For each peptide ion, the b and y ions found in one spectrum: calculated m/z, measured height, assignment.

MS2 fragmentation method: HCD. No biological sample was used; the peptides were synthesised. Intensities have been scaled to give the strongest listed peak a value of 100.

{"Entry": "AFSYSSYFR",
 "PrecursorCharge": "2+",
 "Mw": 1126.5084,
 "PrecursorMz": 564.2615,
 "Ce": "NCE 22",
 "mz_array": [175.1190, 219.1128, 306.1448, 322.1874, 411.6927, 455.2087, 469.2082, 485.2507, 528.7429, 556.2402, 572.2827, 643.2722, 659.3148, 822.3781, 909.4101, 953.4039, 1056.4785],
 "intensity_array": [2, 43, 17, 3, 1, 7, 2, 4, 9, 2, 13, 1, 40, 25, 100, 1, 1],
 "annotation": ["y1", "b2", "b3", "y2", "y6++", "y7++", "b4", "y3", "y8++", "b5", "y4", "b6", "y5", "y6", "y7", "b8", "y8"]}

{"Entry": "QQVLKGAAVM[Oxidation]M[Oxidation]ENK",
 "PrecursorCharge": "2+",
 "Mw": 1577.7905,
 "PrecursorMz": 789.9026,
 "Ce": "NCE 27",
 "mz_array": [147.1128, 257.1244, 261.1557, 356.1928, 469.2769, 555.7678, 597.3719, 612.3098, 661.8440, 684.2691, 725.4304, 783.3375, 895.5359, 925.4117, 982.4332, 1110.5282, 1223.6123, 1322.6807],
 "intensity_array": [7, 42, 20, 43, 18, 6, 8, 8, 19, 18, 7, 9, 9, 8, 100, 38, 34, 5],
 "annotation": ["y1", "b2", "y2", "b3", "b4", "y10++", "b5", "y11++", "y12++", "y5", "b7", "y6", "b9", "y8", "y9", "y10", "y11", "y12"]}

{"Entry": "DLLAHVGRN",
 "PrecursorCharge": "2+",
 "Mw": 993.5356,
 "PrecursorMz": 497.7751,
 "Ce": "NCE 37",
 "mz_array": [229.1183, 289.1619, 291.6590, 327.1775, 342.2024, 346.1833, 383.7196, 413.2395, 440.2616, 445.2518, 550.2984, 582.3107, 649.3668, 653.3478, 766.4318],
 "intensity_array": [83, 2, 67, 25, 20, 47, 12, 2, 3, 80, 3, 83, 1, 100, 44],
 "annotation": ["b2", "y2", "y5++", "y6++", "b3", "y3", "y7++", "b4", "y8++", "y4", "b5", "y5", "b6", "y6", "y7"]}

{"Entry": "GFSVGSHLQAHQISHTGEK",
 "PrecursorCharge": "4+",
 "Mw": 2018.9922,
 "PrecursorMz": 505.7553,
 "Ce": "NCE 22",
 "mz_array": [147.1128, 205.0972, 292.1292, 391.1976, 450.2327, 450.2371, 495.9234, 524.9341, 543.9412, 571.2834, 576.9641, 605.9747, 618.3100, 625.3029, 658.3155, 674.8521, 743.3815, 771.3995, 815.4083],
 "intensity_array": [1, 12, 2, 1, 6, 6, 1, 1, 19, 1, 12, 100, 1, 1, 1, 1, 1, 1, 4],
 "annotation": ["y1", "b2", "b3", "b4", "y8++", "y12+++", "y13+++", "y14+++", "y15+++", "y5", "y16+++", "y17+++", "y11++", "b18+++", "y6", "y12++", "y13++", "y7", "y15++"]}

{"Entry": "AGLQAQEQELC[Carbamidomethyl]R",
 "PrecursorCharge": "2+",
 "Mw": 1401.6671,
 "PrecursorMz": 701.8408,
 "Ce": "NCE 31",
 "mz_array": [129.0659, 175.1190, 242.1499, 335.1496, 370.2085, 441.2456, 448.2337, 481.7216, 569.3042, 577.2762, 581.2695, 666.3223, 698.3468, 705.3348, 834.3774, 955.4479, 962.4360, 1033.4731, 1161.5317],
 "intensity_array": [2, 13, 33, 15, 13, 8, 18, 1, 4, 16, 2, 7, 2, 30, 47, 2, 58, 100, 17],
 "annotation": ["b2", "y1", "b3", "y2", "b4", "b5", "y3", "y7++", "b6", "y4", "y9++", "y11++", "b7", "y5", "y6", "b9", "y7", "y8", "y9"]}

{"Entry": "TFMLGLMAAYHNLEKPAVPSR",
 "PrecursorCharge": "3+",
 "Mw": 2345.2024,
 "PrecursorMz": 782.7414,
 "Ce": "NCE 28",
 "mz_array": [175.1190, 249.1234, 313.6847, 359.2037, 377.7321, 380.1638, 458.2722, 493.2479, 529.3093, 550.2694, 555.8170, 624.3464, 626.3621, 663.3535, 705.8781, 741.3966, 754.4570, 776.9152, 794.3939, 842.4354, 865.4310, 883.4996, 898.9774, 927.4882, 936.4681, 984.0302, 996.5837, 1049.5504, 1110.6266, 1247.6855, 1410.7488],
 "intensity_array": [4, 74, 3, 18, 1, 44, 1, 6, 1, 6, 3, 9, 35, 5, 12, 23, 9, 40, 2, 56, 1, 7, 22, 100, 1, 48, 2, 40, 5, 4, 1],
 "annotation": ["y1", "b2", "y6++", "y3", "y7++", "b3", "y4", "b4", "y5", "b5", "y10++", "y11++", "y6", "b6", "y12++", "y13++", "y7", "y14++", "b7", "y15++", "b8", "y8", "y16++", "y17++", "b9", "y18++", "y9", "y19++", "y10", "y11", "y12"]}

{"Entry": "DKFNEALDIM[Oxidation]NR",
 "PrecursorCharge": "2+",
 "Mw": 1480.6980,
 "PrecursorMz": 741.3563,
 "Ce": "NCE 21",
 "mz_array": [175.1190, 244.1292, 289.1619, 391.1976, 436.1973, 505.2405, 549.2814, 619.7953, 634.2831, 664.3083, 683.8428, 705.3203, 777.3923, 818.4043, 848.4294, 933.4312, 977.4720, 1046.5153, 1091.5150, 1193.5507, 1238.5834, 1307.5936],
 "intensity_array": [10, 67, 11, 44, 38, 18, 95, 12, 51, 90, 85, 43, 85, 56, 100, 67, 34, 17, 74, 5, 75, 5],
 "annotation": ["y1", "b2", "y2", "b3", "y3", "b4", "y4", "y10++", "b5", "y5", "y11++", "b6", "y6", "b7", "y7", "b8", "y8", "b9", "y9", "b10", "y10", "b11"]}

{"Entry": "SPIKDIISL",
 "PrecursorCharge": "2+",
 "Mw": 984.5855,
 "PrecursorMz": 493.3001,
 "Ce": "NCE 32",
 "mz_array": [132.1019, 185.0921, 219.1339, 298.1761, 327.6947, 332.2180, 384.2367, 426.2711, 427.7527, 449.7840, 541.2980, 654.3821, 688.4240, 767.4662, 801.5081, 854.4982, 898.5608],
 "intensity_array": [49, 13, 100, 9, 1, 2, 3, 7, 3, 4, 31, 70, 6, 33, 5, 9, 1],
 "annotation": ["y1", "b2", "y2", "b3", "b6++", "y3", "b7++", "b4", "b8++", "y8++", "b5", "b6", "y6", "b7", "y7", "b8", "y8"]}

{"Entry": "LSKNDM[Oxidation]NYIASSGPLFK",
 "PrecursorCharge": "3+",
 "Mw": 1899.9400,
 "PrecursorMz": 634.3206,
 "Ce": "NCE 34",
 "mz_array": [147.1128, 201.1234, 204.1363, 294.1812, 329.2183, 353.1654, 368.2054, 407.2653, 410.1869, 443.2613, 491.7186, 504.3181, 558.2882, 561.3395, 648.3715, 705.3236, 735.4036, 806.4407, 819.3665, 850.9193, 894.4352, 919.5247, 982.4299, 1082.5880, 1095.5139],
 "intensity_array": [5, 7, 1, 18, 1, 1, 1, 1, 7, 2, 10, 19, 4, 20, 22, 7, 42, 100, 22, 1, 1, 24, 13, 2, 1],
 "annotation": ["y1", "b2", "y3++", "y2", "b3", "b6++", "y7++", "y3", "b7++", "b4", "b8++", "y4", "b5", "y5", "y6", "b6", "y7", "y8", "b7", "y15++", "y16++", "y9", "b8", "y10", "b9"]}

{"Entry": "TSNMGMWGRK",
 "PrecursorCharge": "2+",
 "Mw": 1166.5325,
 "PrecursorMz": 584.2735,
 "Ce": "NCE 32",
 "mz_array": [147.1128, 189.0870, 303.1299, 303.2139, 360.2354, 367.6920, 433.2122, 434.1704, 490.2337, 491.1919, 533.7497, 546.3147, 622.2324, 677.3552, 734.3766, 865.4171, 979.4601, 1021.4342, 1066.4921],
 "intensity_array": [9, 18, 27, 2, 16, 4, 11, 4, 30, 2, 25, 31, 1, 18, 100, 35, 33, 3, 5],
 "annotation": ["y1", "b2", "b3", "y2", "y3", "y6++", "y7++", "b4", "y8++", "b5", "y9++", "y4", "b6", "y5", "y6", "y7", "y8", "b9", "y9"]}

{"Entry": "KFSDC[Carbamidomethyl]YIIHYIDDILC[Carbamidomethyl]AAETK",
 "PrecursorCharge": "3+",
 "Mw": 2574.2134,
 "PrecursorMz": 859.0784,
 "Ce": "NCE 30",
 "mz_array": [147.1128, 248.1605, 276.1707, 363.2027, 377.2031, 401.1654, 448.2402, 457.7075, 478.2296, 519.2773, 582.7789, 638.2603, 664.3106, 679.3079, 720.8527, 774.8718, 778.3661, 792.3920, 801.3236, 831.4138, 835.8796, 892.4216, 905.4761, 914.4077, 948.9637, 1020.5031, 1027.4917, 1028.9790, 1049.5028, 1100.0161, 1135.5299, 1164.5374, 1164.5507, 1248.6140, 1411.6774, 1548.7363],
 "intensity_array": [20, 65, 22, 5, 21, 2, 26, 4, 24, 26, 100, 5, 44, 42, 18, 33, 14, 41, 14, 8, 38, 17, 21, 34, 8, 25, 70, 5, 8, 4, 53, 17, 17, 50, 32, 13],
 "annotation": ["y1", "y2", "b2", "b3", "y3", "b6++", "y4", "b7++", "b4", "y5", "b9++", "b5", "b10++", "y6", "b11++", "y13++", "b12++", "y7", "b6", "y14++", "b13++", "b14++", "y8", "b7", "b15++", "y9", "b8", "b16++", "y17++", "b18++", "y10", "b19++", "b9", "y11", "y12", "y13"]}